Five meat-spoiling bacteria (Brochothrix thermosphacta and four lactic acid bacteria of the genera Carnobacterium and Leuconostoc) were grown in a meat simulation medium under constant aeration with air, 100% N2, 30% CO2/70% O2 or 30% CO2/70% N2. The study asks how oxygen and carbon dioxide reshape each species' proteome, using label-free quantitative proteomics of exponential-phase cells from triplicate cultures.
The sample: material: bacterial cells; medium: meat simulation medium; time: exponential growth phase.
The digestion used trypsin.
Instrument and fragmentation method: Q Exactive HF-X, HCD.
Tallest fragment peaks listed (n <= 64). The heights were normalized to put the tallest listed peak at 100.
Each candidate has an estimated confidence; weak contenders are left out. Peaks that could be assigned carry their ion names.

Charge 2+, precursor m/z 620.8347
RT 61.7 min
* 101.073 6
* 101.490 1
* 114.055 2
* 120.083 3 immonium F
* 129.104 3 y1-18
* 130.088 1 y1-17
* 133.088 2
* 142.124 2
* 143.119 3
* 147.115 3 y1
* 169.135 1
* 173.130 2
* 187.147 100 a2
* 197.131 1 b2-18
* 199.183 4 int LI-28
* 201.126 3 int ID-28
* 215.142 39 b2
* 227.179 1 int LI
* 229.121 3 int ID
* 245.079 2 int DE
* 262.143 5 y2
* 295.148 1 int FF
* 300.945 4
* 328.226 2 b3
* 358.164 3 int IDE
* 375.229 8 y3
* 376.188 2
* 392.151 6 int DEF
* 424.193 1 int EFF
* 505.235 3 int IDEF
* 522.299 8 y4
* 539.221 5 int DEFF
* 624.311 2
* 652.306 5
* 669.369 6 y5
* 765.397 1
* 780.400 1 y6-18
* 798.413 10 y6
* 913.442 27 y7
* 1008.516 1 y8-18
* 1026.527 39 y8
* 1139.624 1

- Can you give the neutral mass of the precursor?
  (m/z − 1.00728) × 2 = 1239.655 Da.

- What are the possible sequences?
  TLIDEFFLDK - 0.99